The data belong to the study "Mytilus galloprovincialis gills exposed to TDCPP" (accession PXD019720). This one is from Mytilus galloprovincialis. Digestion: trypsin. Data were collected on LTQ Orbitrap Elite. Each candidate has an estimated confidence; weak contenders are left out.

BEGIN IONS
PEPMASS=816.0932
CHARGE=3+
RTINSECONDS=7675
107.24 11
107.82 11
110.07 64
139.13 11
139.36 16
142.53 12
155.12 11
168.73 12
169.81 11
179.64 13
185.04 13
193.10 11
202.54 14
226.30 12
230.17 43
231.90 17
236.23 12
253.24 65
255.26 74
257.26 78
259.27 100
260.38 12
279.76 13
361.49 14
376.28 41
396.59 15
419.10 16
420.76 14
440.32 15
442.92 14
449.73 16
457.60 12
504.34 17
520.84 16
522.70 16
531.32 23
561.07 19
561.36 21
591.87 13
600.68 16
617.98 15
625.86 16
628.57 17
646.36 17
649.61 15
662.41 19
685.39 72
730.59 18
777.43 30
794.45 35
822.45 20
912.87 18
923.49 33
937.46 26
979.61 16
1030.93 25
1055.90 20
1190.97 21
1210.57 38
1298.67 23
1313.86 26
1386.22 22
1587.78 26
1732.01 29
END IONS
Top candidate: (+229.16)-LMGPGHTIVTC(+57.02)LC(+57.02)DTGQK(+229.16)
ID confidence: very strong, 99%
PTMs: a TMT 6/10/11-plex tag on the N-terminus, carbamidomethylation on C11, carbamidomethylation on C13 and a TMT 6/10/11-plex tag on K18 | Molecular formula: C98[13C]8H178N26[15N]2O31S3 | Explained intensity: 32% | Bond coverage: 11 of 17 | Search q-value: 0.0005 | From protein: Cysteine synthase 1 (MGAL_10B017601, A0A8B6CM37) | Position in protein: 310-327 | Measured neutral mass: 2445.258 Da | Residues whose order the peaks leave open: L1-G3, P4-G5, I8-T10, C11-L12
What each peak is:
  376.28 y1 +K(+229.16)
  504.34 y2 +Q
  561.36 y3 +G
  662.41 y4 +T
  777.43 y5 +D
  937.46 y6 +C(+57.02)
  1210.57 y8 +C(+57.02)L
  531.32 b3 +(+229.16)-LMG
  685.39 b5 +PG
  822.45 b6 +H
  923.49 b7 +T
  794.45 a6
  110.07 imm(H)
  230.17 intact tag